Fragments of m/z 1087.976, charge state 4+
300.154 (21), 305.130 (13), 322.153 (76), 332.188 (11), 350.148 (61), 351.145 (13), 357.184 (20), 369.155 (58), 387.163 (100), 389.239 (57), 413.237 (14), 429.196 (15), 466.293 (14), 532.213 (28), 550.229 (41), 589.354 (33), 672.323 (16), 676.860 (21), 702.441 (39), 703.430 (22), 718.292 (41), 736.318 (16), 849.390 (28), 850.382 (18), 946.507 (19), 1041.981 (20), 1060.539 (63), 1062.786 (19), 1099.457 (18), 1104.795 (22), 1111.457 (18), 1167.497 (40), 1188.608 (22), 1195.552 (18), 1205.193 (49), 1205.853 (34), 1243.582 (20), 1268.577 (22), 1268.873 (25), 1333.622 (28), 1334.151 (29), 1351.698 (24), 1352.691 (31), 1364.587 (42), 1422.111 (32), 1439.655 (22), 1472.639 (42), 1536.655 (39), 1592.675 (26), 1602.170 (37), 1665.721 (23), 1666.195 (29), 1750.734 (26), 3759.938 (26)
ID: EAWYWLGLEEETDEEEEKEQDEDDYKNEDLSILEK
Match confidence: 90%
Modifications: none
Elemental formula: C189H274N42O76
Matched intensity: 60%
Cleavages seen: 13 of 34
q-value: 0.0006
Observed mass: 4347.875 Da
Order taken from the database: E1-W3, G7-L8, E11-K18, E19-D24, Y25-K26, E28-D29, S31-I32, L33-K35
Assignments: y3 at 389.239, y5 at 589.354, y6 at 702.441, y8 at 946.507, y9 at 1060.539, y11 at 1351.698, y17++ at 1041.981, y25++ at 1536.655, y27++ at 1665.721, y29++ at 1750.734, y29+++ at 1167.497, y30+++ at 1205.193, b3 at 387.163, b4 at 550.229, b5 at 736.318, b6 at 849.390, y26-NH3++ at 1592.675, b3-H2O at 369.155, b4-H2O at 532.213, b5-H2O at 718.292, GLE internal at 300.154, WY-CO internal at 322.153, WY internal at 350.148, LGLE internal at 413.237, GLEE internal at 429.196, y11 isotope at 1352.691

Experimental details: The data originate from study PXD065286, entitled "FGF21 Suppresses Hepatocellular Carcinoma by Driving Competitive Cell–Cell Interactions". The biological material was derived from Canis lupus familiaris. Experimental condition: strain: MDCK; material: cells; genotype: FLAG-tagged ASK1 stable expression with tetracycline-inducible Scrib shRNA; extract: biotin switch, anti-FLAG immunoprecipitation of ASK1, trypsin digest. Protease for the digest: trypsin. Measurements were performed with Q Exactive as the instrument.